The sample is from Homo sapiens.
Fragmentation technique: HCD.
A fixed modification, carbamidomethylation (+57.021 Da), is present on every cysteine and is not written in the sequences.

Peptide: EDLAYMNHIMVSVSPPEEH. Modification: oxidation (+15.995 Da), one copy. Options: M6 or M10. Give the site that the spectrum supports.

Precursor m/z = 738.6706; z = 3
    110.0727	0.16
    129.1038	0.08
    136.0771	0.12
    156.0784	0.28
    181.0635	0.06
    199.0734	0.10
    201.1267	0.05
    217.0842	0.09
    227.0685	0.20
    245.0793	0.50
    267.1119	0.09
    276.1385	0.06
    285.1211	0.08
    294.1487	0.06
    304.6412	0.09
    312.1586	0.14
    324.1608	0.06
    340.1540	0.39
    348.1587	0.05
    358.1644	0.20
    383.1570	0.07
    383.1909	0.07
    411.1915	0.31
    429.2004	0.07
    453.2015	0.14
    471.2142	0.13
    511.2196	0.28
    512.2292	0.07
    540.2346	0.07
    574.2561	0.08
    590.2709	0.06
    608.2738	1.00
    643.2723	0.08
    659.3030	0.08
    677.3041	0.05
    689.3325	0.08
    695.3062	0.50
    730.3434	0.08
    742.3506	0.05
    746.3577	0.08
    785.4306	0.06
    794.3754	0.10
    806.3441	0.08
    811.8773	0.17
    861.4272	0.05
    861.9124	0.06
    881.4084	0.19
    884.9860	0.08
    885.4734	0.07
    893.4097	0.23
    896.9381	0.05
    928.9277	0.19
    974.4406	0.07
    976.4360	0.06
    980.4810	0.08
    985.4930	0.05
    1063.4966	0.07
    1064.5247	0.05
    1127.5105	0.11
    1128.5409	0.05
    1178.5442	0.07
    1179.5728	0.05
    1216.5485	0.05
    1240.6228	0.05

Site assignment: M10 (EDLAYMNHIM[+15.9949]VSVSPPEEH). The ions y12++ at 689.3325, y13++ at 746.3577 and y10 at 1127.5105 fit M10 and not M6.

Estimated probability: 0.99
Peaks accounted for: y5 608.27; b2 245.08; y6 695.31; b3-H2O 340.15; b4-H2O 411.19; y1 156.08; y4 511.22; y15++ 893.41; b3 358.16; b2-H2O 227.07; y8 881.41; y16++ 928.93; y14++ 811.88; Imm-H 110.07; int(PPEE) 453.20; Imm-Y 136.08; y10 1127.51; y7 794.38; a2 217.08; y5++ 304.64; y2-H2O 267.11; y12++ 689.33; b5-H2O 574.26; y2 285.12; y9 980.48; y13++ 746.36; b4 429.20; int(PPE) 324.16; y6++ 348.16